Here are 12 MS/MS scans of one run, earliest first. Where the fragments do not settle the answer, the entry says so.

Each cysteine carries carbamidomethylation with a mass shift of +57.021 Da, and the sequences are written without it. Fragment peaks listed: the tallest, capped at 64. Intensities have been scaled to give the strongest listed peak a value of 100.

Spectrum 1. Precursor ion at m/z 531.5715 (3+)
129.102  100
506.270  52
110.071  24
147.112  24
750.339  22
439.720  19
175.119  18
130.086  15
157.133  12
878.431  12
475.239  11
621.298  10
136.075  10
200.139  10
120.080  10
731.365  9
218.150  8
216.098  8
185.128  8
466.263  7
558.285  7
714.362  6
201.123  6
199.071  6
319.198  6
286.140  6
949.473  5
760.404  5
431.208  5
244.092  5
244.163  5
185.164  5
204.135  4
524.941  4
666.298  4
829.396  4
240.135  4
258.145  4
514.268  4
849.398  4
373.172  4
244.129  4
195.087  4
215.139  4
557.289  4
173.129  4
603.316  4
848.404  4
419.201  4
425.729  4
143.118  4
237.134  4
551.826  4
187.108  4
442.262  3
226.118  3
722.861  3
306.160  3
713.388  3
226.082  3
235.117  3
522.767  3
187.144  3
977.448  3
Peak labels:
m/z 147.112: y1 +K
m/z 218.150: y2 +A
m/z 319.198: y3 +T
m/z 466.263: y4 +F
m/z 603.316: y5 +H
m/z 848.404: y7 +NM
m/z 977.448: y8 +E
m/z 244.092: b2 +NE
m/z 129.102: y1-H2O
m/z 130.086: y1-NH3
m/z 200.139: y2-H2O
m/z 201.123: y2-NH3
m/z 666.298: y11-H2O(2+)
m/z 226.082: b2-H2O
m/z 216.098: a2
m/z 373.172: int(EDK)
m/z 110.071: immonium H
m/z 120.080: immonium F
Best candidate: NEEDKENMHFTAK - 0.99
Error: -0.6 ppm | Observed mass: 1591.693 Da

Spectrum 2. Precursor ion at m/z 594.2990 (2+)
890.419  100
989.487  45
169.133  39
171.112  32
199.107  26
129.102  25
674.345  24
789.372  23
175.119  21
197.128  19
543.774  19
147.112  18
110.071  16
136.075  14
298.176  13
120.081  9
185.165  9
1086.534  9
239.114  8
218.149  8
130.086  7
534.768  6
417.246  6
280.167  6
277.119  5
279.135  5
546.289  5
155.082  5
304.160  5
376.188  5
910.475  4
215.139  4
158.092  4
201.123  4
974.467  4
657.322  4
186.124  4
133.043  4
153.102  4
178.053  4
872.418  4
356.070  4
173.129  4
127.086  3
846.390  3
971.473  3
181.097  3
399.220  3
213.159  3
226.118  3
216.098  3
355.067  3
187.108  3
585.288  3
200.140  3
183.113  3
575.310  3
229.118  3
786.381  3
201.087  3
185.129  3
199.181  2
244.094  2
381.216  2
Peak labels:
m/z 175.119: y1 +R
m/z 304.160: y2 +E
m/z 417.246: y3 +L
m/z 546.289: y4 +E
m/z 674.345: y5 +Q
m/z 789.372: y6 +D
m/z 890.419: y7 +T
m/z 989.487: y8 +V
m/z 1086.534: y9 +P
m/z 543.774: y9(2+)
m/z 199.107: b2 +TP
m/z 298.176: b3 +V
m/z 399.220: b4 +T
m/z 158.092: y1-NH3
m/z 657.322: y5-NH3
m/z 971.473: y8-H2O
m/z 534.768: y9-H2O(2+)
m/z 181.097: b2-H2O
m/z 280.167: b3-H2O
m/z 381.216: b4-H2O
m/z 171.112: a2
m/z 585.288: parent-H2O(2+)
m/z 169.133: int(PV-CO)
m/z 173.129: int(VT-CO)
m/z 183.113: int(VT-H2O)
m/z 197.128: int(PV)
m/z 201.123: int(VT)
m/z 216.098: int(DQ-CO)
m/z 244.094: int(DQ)
Best candidate: TPVTDQELER - 0.99
Error: +0.4 ppm | Observed mass: 1186.583 Da

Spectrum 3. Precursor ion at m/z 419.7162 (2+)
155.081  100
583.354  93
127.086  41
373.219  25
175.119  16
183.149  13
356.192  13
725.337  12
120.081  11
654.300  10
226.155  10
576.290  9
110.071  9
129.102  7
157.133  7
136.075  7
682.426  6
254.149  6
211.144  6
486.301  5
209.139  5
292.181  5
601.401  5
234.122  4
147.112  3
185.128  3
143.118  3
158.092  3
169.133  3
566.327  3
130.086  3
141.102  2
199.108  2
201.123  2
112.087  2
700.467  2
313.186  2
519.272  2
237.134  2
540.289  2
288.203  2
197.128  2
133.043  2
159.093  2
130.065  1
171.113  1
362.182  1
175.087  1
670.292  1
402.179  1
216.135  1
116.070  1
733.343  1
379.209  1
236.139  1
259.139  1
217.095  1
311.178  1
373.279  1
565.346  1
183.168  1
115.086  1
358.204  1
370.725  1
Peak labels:
m/z 175.119: y1 +R
m/z 379.209: y3 +GF
m/z 654.300: y6 +GSM
m/z 725.337: y7 +A
m/z 185.128: b2 +IA
m/z 158.092: y1-NH3
m/z 362.182: y3-NH3
m/z 157.133: a2
m/z 112.087: immonium R-NH3
m/z 120.081: immonium F
Best candidate: IAGSMGFR - 0.90
Error: +1.4 ppm | Observed mass: 837.418 Da

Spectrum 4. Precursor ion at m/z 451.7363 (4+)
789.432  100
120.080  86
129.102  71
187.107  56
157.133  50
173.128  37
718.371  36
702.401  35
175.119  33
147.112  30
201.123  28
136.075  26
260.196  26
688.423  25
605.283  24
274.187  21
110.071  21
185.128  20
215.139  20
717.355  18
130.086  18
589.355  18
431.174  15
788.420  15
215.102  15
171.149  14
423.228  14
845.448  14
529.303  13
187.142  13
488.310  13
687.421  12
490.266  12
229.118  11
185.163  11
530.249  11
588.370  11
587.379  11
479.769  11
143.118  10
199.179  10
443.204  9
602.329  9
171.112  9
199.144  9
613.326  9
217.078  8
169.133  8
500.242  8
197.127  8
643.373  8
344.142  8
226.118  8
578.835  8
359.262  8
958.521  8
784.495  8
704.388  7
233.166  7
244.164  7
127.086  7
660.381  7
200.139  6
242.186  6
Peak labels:
m/z 175.119: y1 +R
m/z 602.329: y5
m/z 717.355: y6 +D
m/z 845.448: y7 +K
m/z 423.228: y7(2+)
m/z 479.769: y8(2+) +I
m/z 529.303: y9(2+) +V
m/z 578.835: y10(2+) +V
m/z 120.080: immonium F
Best candidate: FDENAAVVIKDDKSPR - 0.90
Error: -0.1 ppm | Observed mass: 1802.916 Da

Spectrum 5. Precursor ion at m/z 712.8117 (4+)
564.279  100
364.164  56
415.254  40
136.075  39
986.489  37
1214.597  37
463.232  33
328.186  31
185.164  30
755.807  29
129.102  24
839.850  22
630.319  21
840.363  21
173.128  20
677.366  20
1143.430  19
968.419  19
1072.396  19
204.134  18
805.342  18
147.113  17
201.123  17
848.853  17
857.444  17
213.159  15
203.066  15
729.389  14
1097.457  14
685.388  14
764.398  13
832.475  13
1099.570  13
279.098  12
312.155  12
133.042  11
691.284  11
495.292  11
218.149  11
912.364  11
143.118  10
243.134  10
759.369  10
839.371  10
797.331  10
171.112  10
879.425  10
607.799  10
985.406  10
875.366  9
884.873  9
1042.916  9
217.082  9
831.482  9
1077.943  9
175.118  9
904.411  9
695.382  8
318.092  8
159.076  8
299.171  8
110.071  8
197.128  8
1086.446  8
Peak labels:
m/z 147.113: y1 +K
m/z 204.134: y2 +G
m/z 364.164: y3 +C
m/z 463.232: y4 +V
m/z 564.279: y5 +T
m/z 677.366: y6 +I
m/z 764.398: y7 +S
m/z 879.425: y8 +D
m/z 279.098: b2 +YD
m/z 691.284: b12(2+)
m/z 755.807: b13(2+) +E
m/z 805.342: b14(2+) +V
m/z 848.853: b15(2+) +S
m/z 985.406: b18(2+) +ASD
m/z 1042.916: b19(2+) +D
m/z 1086.446: b20(2+) +S
m/z 129.102: y1-H2O
m/z 912.364: b8-NH3
m/z 839.850: b15-H2O(2+)
m/z 875.366: b16-H2O(2+)
m/z 159.076: int(SA)
m/z 173.128: int(SI-CO)
m/z 201.123: int(SI)
m/z 203.066: int(DS)
m/z 318.092: int(SDD)
m/z 110.071: immonium H
m/z 133.042: immonium C(cam)
m/z 136.075: immonium Y
Best candidate: YDSSQGKYEHADEVSASDDSITVCGK - 0.99
Error: +1.3 ppm | Observed mass: 2847.218 Da

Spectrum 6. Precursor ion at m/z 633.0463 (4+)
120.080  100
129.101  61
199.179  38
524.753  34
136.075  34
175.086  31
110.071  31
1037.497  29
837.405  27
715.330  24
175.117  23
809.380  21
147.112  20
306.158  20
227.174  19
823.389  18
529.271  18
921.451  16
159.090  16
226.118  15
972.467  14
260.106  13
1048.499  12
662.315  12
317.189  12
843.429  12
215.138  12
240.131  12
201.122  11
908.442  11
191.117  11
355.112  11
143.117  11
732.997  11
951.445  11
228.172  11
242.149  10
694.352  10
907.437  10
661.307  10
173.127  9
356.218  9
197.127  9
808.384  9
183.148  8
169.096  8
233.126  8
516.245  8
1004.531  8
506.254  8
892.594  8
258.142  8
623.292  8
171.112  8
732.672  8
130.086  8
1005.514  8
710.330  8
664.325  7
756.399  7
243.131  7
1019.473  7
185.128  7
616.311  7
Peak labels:
m/z 175.117: y1 +R
m/z 317.189: y3 +AA
m/z 529.271: y5 +PD
m/z 715.330: y7 +GE
m/z 843.429: y8 +K
m/z 972.467: y9 +E
m/z 837.405: y15(2+)
m/z 921.451: y17(2+) +PA
m/z 732.672: y20(3+) +CGH
m/z 306.158: a2
m/z 110.071: immonium H
m/z 120.080: immonium F
m/z 136.075: immonium Y
m/z 159.090: immonium W
Best candidate: FWCGHPAPYAEQLEKGEPDAAR - 0.90
Error: +0.7 ppm | Observed mass: 2528.156 Da

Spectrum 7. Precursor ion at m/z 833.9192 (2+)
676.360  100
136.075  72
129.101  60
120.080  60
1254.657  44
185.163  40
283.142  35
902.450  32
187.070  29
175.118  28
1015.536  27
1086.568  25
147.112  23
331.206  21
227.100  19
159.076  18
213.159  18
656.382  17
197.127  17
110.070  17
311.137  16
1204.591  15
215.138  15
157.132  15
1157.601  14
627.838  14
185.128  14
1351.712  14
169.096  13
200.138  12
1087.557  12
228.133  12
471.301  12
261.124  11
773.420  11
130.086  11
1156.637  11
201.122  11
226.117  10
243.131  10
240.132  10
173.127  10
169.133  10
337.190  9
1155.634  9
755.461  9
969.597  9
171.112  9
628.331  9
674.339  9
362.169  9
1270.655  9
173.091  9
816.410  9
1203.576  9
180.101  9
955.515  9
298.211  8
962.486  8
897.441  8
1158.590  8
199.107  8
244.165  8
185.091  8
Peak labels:
m/z 175.118: y1 +R
m/z 331.206: y3 +GV
m/z 674.339: y6 +VED
m/z 773.420: y7 +V
m/z 902.450: y8 +E
m/z 1015.536: y9 +I
m/z 1086.568: y10 +A
m/z 1157.601: y11 +A
m/z 1254.657: y12 +P
m/z 627.838: y12(2+)
m/z 1351.712: y13 +P
m/z 676.360: y13(2+)
m/z 187.070: b2 +GE
m/z 1203.576: b12-H2O
m/z 159.076: a2
m/z 240.132: int(PAA)
Best candidate: GEEPPAAIEVVEDGVR - 0.99
Error: +1.7 ppm | Observed mass: 1665.824 Da

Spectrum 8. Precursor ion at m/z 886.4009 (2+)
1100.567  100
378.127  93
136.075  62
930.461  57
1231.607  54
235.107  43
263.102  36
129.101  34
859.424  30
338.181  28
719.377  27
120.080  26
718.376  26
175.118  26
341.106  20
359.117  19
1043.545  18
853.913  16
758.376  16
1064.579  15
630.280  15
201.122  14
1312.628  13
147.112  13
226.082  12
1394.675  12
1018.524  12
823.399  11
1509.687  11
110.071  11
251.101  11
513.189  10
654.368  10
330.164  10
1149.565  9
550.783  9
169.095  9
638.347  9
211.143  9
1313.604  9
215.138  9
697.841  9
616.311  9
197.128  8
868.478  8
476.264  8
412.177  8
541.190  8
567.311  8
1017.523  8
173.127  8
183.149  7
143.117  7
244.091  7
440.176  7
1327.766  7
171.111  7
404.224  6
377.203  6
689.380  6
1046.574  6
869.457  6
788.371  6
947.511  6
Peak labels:
m/z 175.118: y1 +R
m/z 338.181: y2 +Y
m/z 630.280: y4 +YE
m/z 758.376: y5 +K
m/z 859.424: y6 +T
m/z 930.461: y7 +A
m/z 1043.545: y8 +L
m/z 1100.567: y9 +G
m/z 550.783: y9(2+)
m/z 1231.607: y10 +M
m/z 616.311: y10(2+)
m/z 1394.675: y11 +Y
m/z 697.841: y11(2+)
m/z 1509.687: y12 +D
m/z 263.102: b2 +DF
m/z 378.127: b3 +D
m/z 541.190: b4 +Y
m/z 235.107: a2
m/z 143.117: int(GL-CO)
m/z 171.111: int(GL)
m/z 120.080: immonium F
m/z 136.075: immonium Y
Best candidate: DFDYMGLATKYEYR - 0.99
Error: -2.9 ppm | Observed mass: 1770.787 Da
Probably mixed in: ENDVYMGEIPLMTEK (2+), giving y1 147.112, b2 244.091, b3 359.117, y3 377.203, y6 718.376, y9 1017.523

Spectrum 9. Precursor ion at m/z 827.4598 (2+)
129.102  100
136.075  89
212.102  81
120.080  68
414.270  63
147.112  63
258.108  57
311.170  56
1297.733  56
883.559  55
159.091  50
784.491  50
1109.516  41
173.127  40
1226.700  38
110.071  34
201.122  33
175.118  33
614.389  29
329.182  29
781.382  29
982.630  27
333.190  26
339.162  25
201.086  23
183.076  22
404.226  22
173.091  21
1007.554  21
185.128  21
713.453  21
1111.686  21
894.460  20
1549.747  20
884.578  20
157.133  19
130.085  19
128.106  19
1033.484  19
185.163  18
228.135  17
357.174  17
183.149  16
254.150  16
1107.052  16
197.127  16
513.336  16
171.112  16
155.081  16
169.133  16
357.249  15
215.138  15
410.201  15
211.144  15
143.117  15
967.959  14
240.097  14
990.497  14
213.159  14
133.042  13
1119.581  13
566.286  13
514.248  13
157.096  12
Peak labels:
m/z 147.112: y1 +K
m/z 357.249: y3 +PL
m/z 414.270: y4 +G
m/z 513.336: y5 +V
m/z 614.389: y6 +T
m/z 713.453: y7 +V
m/z 784.491: y8 +A
m/z 883.559: y9 +V
m/z 982.630: y10 +V
m/z 1111.686: y11 +E
m/z 1226.700: y12 +D
m/z 1297.733: y13 +A
m/z 201.086: b2 +EA
m/z 258.108: b3 +G
m/z 357.174: b4 +V
m/z 129.102: y1-H2O
m/z 130.085: y1-NH3
m/z 183.076: b2-H2O
m/z 240.097: b3-H2O
m/z 339.162: b4-H2O
m/z 410.201: b5-H2O
m/z 173.091: a2
m/z 329.182: a4
m/z 228.135: int(AGV)
m/z 254.150: int(VGP)
Best candidate: EAGVADEVVAVTVGPLK - 0.99
Error: +4.0 ppm | Observed mass: 1652.905 Da

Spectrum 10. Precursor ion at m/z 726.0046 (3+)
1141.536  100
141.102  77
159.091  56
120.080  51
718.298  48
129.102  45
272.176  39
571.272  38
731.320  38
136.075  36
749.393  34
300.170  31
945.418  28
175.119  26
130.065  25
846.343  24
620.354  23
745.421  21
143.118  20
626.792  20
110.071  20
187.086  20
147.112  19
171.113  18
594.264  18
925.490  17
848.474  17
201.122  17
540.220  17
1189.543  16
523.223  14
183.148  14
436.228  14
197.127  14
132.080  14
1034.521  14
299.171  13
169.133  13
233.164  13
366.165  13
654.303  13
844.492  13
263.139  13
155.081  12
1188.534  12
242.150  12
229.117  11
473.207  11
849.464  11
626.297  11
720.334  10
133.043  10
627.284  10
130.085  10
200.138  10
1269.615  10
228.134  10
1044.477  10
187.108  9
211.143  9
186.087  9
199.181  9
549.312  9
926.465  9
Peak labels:
m/z 175.119: y1 +R
m/z 436.228: y3 +FN
m/z 549.312: y4 +L
m/z 620.354: y5 +A
m/z 749.393: y6 +E
m/z 1034.521: y9 +DAV
m/z 718.298: b6
m/z 654.303: b6-CH4SO
m/z 720.334: parent-NH3(3+)
m/z 120.080: immonium F
Best candidate: MM(+15.99)RPGEPPTEDAVEALFNR - 0.50; or M(+15.99)MRPGEPPTEDAVEALFNR - 0.40
Too few site-determining ions to place the modification firmly.
Observed mass: 2174.992 Da
Probably mixed in: LWTNGPIADKLQQGLQPVVDHATCSR (4+), giving b2 300.170, y5 594.264, y6 731.320, y8 945.418, y10 1141.536

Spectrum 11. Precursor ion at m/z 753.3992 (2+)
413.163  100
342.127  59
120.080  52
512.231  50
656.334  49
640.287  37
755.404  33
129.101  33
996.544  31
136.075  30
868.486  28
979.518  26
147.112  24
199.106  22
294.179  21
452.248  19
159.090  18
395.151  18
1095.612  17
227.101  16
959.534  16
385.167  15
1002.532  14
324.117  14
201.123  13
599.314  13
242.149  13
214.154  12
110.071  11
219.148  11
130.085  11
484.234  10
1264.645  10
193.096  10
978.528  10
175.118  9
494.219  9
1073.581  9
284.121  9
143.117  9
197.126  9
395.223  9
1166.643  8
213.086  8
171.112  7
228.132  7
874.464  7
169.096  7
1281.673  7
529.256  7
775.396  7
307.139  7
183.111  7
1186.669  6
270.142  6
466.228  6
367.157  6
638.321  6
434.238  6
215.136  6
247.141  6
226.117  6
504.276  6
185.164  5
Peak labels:
m/z 175.118: y1 +R
m/z 775.396: y7
m/z 874.464: y8 +V
m/z 1002.532: y9 +Q
m/z 1264.645: y11 +YV
m/z 242.149: b2 +QI
m/z 504.276: b4 +YV
m/z 959.534: b8
m/z 214.154: a2
m/z 136.075: immonium Y
Best candidate: QIYVQVIDDLSGR - 0.90
Error: -3.1 ppm | Observed mass: 1504.784 Da

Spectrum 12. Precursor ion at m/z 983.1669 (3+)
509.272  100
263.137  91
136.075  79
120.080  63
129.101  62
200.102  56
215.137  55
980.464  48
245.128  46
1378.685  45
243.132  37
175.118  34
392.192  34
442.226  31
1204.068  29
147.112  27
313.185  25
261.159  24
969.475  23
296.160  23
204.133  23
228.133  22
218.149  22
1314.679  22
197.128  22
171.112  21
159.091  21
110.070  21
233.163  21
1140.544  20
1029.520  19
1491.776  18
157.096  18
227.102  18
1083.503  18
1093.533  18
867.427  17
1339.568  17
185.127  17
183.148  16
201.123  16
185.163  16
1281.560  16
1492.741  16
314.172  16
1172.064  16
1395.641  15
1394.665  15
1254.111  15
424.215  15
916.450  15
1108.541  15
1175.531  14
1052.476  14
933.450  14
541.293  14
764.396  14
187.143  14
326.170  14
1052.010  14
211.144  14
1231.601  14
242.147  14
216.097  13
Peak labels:
m/z 147.112: y1 +K
m/z 204.133: y2 +G
m/z 764.396: y7
m/z 980.464: y9 +SE
m/z 1093.533: y10 +I
m/z 1378.685: y13 +GDI
m/z 1491.776: y14 +I
m/z 1083.503: y21(2+)
m/z 1204.068: y24(2+) +GAI
m/z 243.132: b2 +EI
m/z 314.172: b3 +A
m/z 442.226: b4 +Q
m/z 541.293: b5 +V
m/z 129.101: y1-H2O
m/z 1314.679: y13-CH4SO
m/z 296.160: b3-H2O
m/z 424.215: b4-H2O
m/z 215.137: a2
m/z 228.133: int(VGA)
m/z 242.147: int(GAI)
m/z 313.185: int(IAQ)
Best candidate: EIAQVGAISANSDAEIGDIISEAM(+15.99)DKVGK - 0.90
Error: +10.1 ppm | Observed mass: 2946.479 Da

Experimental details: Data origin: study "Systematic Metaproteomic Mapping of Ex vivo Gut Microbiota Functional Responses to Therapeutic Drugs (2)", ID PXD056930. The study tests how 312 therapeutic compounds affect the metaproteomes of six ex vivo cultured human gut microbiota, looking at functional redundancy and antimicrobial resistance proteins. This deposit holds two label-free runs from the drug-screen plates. Conditions of this sample: organism: human gut metagenome; material: feces (ex vivo cultured gut microbiota). Digestion was done with trypsin. Fragmentation was carried out by HCD, with Orbitrap Exploris 480 as the instrument.